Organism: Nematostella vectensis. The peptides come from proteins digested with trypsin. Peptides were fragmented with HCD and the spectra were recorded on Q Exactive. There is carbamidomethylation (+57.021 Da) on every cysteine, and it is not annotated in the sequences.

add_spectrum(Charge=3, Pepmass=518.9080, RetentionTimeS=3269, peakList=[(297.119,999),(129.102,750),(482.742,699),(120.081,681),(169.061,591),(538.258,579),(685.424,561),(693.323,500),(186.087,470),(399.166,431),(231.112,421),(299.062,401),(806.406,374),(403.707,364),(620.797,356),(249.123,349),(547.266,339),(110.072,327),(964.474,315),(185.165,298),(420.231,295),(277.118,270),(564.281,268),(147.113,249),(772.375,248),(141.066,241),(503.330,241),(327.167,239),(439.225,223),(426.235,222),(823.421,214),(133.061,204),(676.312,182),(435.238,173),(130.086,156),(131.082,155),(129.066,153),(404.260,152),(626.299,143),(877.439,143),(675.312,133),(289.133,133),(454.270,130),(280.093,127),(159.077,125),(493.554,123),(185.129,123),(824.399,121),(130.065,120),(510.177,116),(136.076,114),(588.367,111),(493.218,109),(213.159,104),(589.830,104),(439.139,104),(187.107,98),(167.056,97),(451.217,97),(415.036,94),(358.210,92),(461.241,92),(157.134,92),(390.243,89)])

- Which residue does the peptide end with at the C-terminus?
  Lysine, symbol K.

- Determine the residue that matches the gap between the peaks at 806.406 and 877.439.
  The gap is 71.033, which matches alanine (A), residue mass 71.037.

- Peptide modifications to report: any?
  Negative.

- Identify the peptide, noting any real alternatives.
  EGQFESALEECKK - very high

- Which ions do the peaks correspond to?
  120.081 F immonium, 129.102 y1-H2O, 130.086 y1-NH3, 147.113 y1, 157.134 AL-CO internal, 159.077 a2, 169.061 b2-H2O, 185.129 AL internal, 186.087 GQ internal, 249.123 FE-CO internal, 277.118 FE internal, 289.133 CK internal, 297.119 b3-H2O, 403.707 y6²⁺, 435.238 y3, 439.225 y7²⁺, 482.742 y8²⁺, 538.258 y9-H2O²⁺, 547.266 y9²⁺, 564.281 y4, 620.797 y10²⁺, 675.312 y5-H2O, 676.312 y11-NH3²⁺, 693.323 y5, 806.406 y6, 877.439 y7, 964.474 y8

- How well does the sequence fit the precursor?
  The error is -0.6 ppm, given a calculated m/z of 518.9083.